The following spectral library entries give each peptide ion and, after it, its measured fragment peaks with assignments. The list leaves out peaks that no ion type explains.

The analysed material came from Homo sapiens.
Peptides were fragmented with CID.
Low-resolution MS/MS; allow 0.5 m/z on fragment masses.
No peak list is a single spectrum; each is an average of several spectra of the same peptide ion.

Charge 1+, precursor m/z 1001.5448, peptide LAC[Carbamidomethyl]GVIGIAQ
501.2 , 17 = b5 or y5; 596.3 , 2 = b6-H2O; 614.3 , 25 = b6; 615.4 , 4 = b6 iso1; 653.4 , 9 = b7-H2O;
671.3 , 31 = b7; 672.3 , 5 = b7 iso1; 756.3 , 19 = a8; 766.4 , 27 = b8-H2O; 767.4 , 4 = b8-H2O iso1;
784.3 , 100 = b8; 785.3 , 14 = b8 iso1; 827.4 , 9 = a9; 837.4 , 20 = b9-H2O; 838.5 , 3 = b9-H2O iso1;
855.4 , 74 = b9; 856.4 , 11 = b9 iso1; 983.5 , 17 = precursor-H2O
P(correct): 0.99

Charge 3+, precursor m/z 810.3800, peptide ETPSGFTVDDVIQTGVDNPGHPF
263.2 , 7 = y2; 400.2 , 6 = y3; 554.1 , 38 = y5; 575.7 , 7 = y11-H2O^2; 584.6 , 7 = y11^2;
601.0 , 23 = b6-H2O; 619.2 , 7 = b6; 668.3 , 19 = y6; 745.7 , 18 = b14^2; 765.1 , 22 = y7-H2O or b15-H2O^2;
774.2 , 9 = b15^2; 783.2 , 53 = y7; 784.2 , 10 = y7 iso1; 796.8 , 7 = y15-H2O^2; 823.6 , 12 = b16^2;
881.2 , 7 = b17^2; 882.2 , 13 = y8; 896.9 , 21 = y17-H2O^2; 906.0 , 31 = y17^2; 929.4 , 12 = b18-H2O^2;
938.3 , 30 = b18^2; 970.5 , 9 = y18-H2O^2; 1015.2 , 23 = b20^2; 1040.2 , 9 = y10; 1075.1 , 20 = b21-H2O^2;
1083.9 , 100 = b21^2; 1090.9 , 7 = y21-H2O^2; 1099.9 , 10 = y21^2
P(correct): 0.99

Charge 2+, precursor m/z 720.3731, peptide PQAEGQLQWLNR
226.2 , 21 = b2; 289.2 , 19 = y2; 297.2 , 18 = b3; 402.3 , 32 = y3; 426.2 , 25 = b4;
588.3 , 97 = y4; 589.3 , 28 = y4 iso1; 611.2 , 17 = b6; 698.5 , 52 = y5-H2O; 706.3 , 22 = b7-H2O;
711.8 , 88 = precursor-H2O^2; 824.5 , 9 = a8; 829.6 , 52 = y6; 957.5 , 17 = y7; 958.5 , 9 = y7 iso1;
1014.6 , 92 = y8; 1015.4 , 38 = y8 iso1; 1143.6 , 37 = y9; 1144.5 , 19 = y9 iso1; 1151.5 , 18 = b10;
1214.7 , 100 = y10; 1215.5 , 53 = y10 iso1
P(correct): 0.99

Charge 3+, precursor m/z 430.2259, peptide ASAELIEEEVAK
218.2 , 13 = y2; 293.1 , 32 = b6^2; 341.2 , 22 = b4-H2O; 352.7 , 41 = y6^2; 357.7 , 16 = b7^2;
359.2 , 21 = b4; 409.5 , 15 = y7^2; 472.2 , 74 = b5; 565.8 , 29 = y10^2; 571.9 , 13 = b11^2;
575.5 , 40 = y5; 585.2 , 35 = b6; 704.4 , 100 = y6
P(correct): 0.99